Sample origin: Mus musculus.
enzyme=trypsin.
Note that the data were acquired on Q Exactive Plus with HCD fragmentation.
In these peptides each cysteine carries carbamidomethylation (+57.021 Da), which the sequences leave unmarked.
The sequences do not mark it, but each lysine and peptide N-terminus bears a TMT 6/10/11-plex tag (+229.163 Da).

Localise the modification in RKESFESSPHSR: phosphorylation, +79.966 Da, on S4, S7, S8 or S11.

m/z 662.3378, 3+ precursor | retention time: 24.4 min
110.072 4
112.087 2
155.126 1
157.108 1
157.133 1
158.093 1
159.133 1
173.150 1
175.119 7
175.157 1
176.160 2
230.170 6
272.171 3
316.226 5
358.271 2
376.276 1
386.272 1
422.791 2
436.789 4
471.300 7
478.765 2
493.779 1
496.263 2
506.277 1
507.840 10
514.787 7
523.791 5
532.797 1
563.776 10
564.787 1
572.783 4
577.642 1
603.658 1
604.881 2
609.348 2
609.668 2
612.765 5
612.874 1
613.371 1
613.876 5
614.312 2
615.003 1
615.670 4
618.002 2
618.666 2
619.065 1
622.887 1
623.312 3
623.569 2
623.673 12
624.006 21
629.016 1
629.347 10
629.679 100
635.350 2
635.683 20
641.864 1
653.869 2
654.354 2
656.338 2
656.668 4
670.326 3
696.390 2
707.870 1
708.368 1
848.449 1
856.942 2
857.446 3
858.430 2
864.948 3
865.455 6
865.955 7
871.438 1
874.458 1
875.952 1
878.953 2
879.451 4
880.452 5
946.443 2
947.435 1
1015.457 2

The signal assigned to y6 at 670.326 and y8 at 946.443 is compatible with S4 and not with S7. Placement on S4 fits y6 at 670.326 and y8 at 946.443; placement on S8 does not. A modification at S4 accounts for y4 at 496.263, y6 at 670.326 and y8 at 946.443, whereas one at S11 does not. The location is S4: RKES(ph)FESSPHSR.

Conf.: very high, 99%
Labelled peaks:
* 110.072 = immonium H
* 112.087 = immonium R-NH3
* 157.108 = y1-H2O
* 158.093 = y1-NH3
* 175.119 = y1
* 230.170 = whole tag
* 386.272 = b1
* 436.789 = b3^2
* 471.300 = b4-H3PO4^2
* 496.263 = y4
* 629.679 = parent-H3PO4^3
* 656.338 = parent-H2O^3
* 656.668 = parent-NH3^3
* 670.326 = y6
* 696.390 = b8-H3PO4^2
* 946.443 = y8
* 1015.457 = y9-H3PO4